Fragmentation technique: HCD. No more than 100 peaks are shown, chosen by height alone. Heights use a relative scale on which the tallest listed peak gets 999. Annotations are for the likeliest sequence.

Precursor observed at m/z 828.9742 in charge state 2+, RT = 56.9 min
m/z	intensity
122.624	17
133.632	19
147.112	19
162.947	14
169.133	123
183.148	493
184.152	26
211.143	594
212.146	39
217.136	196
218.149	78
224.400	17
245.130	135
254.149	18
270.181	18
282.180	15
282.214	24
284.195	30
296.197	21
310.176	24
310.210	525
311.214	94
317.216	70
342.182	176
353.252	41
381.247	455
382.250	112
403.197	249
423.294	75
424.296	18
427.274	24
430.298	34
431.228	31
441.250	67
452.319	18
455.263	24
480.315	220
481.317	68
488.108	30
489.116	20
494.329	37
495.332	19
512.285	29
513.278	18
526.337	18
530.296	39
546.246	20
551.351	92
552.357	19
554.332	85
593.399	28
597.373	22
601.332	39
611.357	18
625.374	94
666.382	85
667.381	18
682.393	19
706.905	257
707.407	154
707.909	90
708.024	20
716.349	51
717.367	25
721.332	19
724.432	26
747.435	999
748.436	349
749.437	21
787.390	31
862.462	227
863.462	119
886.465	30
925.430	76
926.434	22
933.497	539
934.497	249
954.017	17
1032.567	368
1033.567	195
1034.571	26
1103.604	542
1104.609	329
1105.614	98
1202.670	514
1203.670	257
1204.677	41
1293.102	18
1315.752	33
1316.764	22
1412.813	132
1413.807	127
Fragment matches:
147.112  y1
218.149  y2
317.216  y3
430.298  y4
747.435  y7
862.462  y8
933.497  y9
1032.567  y10
1103.604  y11
1202.670  y12
1315.752  y13
1412.813  y14
706.905  y14²⁺
245.130  b2
342.182  b3
455.263  b4
554.332  b5
625.374  b6
724.432  b7
217.136  a2
427.274  a4
526.337  a5
597.373  a6
183.148  internal PI-CO
211.143  internal PI
270.181  internal VAV
284.195  internal IVA
310.210  internal PIV
381.247  internal PIVA
431.228  internal PGYL
441.250  internal MPIV
480.315  internal PIVAV
530.296  internal PGYLV
551.351  internal PIVAVA
601.332  internal PGYLVA
184.152  internal PI-CO+i
212.146  internal PI+i
311.214  internal PIV+i
382.250  internal PIVA+i
481.317  internal PIVAV+i
552.357  internal PIVAVA+i
707.407  y14²⁺+i
707.909  y14²⁺+2i
748.436  y7+i
749.437  y7+2i
863.462  y8+i
934.497  y9+i
1033.567  y10+i
1034.571  y10+2i
1104.609  y11+i
1105.614  y11+2i
1203.670  y12+i
1204.677  y12+2i
1316.764  y13+i
1413.807  y14+i
Best hit: IMPIVAVADPGYLVAK
Estimated confidence: 99%
Molecular formula: C78H129N17O20S | Precursor mass error: +1.1 ppm | Intensity explained: 88% | Backbone bonds with an ion: 12 of 15 | Observed mass: 1655.934 Da